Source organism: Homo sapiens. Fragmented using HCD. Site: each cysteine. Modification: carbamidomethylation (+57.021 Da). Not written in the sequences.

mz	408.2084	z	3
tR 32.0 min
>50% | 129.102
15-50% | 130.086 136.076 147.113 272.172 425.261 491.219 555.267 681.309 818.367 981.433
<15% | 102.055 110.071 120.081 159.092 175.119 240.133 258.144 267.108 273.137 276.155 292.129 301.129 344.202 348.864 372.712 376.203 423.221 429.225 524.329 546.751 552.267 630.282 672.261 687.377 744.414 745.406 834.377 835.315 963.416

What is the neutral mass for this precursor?
1221.603 Da, obtained as 3 × (m/z − 1.00728).

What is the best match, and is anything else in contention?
{"IKYHEEFEK": 0.99}

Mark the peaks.
mz,ion
147.113,y1
276.155,y2
423.221,y3
552.267,y4
681.309,y5
818.367,y6
981.433,y7
491.219,y7++
555.267,y8++
129.102,y1-H2O
130.086,y1-NH3
258.144,y2-H2O
963.416,y7-H2O
546.751,y8-NH3++
267.108,int. HE
273.137,int. YH-CO
301.129,int. YH
429.225,int. KYH
102.055,immonium E
110.071,immonium H
120.081,immonium F
136.076,immonium Y

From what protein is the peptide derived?
LIM and SH3 domain protein 1 (LASP1, Q14847), residues 120 to 128.

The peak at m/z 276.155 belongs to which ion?
What appears at m/z 276.155 is y2, namely the last 2 residues (EK), charge 1+.

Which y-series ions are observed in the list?
y1, y2, y3, y4, y5, y6, y7 and y8.